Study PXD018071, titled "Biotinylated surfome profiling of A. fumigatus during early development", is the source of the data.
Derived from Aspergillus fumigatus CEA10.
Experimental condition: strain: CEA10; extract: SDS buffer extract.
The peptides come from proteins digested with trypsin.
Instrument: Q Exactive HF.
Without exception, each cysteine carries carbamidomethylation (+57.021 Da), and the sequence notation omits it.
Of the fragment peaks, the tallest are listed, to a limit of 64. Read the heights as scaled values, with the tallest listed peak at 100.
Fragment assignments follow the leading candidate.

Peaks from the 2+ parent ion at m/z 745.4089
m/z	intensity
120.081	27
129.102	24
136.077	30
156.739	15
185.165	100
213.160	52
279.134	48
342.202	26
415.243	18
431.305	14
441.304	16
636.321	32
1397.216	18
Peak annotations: 636.321 [y6], 213.160 [b2], 342.202 [b3], 129.102 [y1-18], 185.165 [a2]
Peptide matches:
  VIELGGSVVSLSDSK (low, 60%)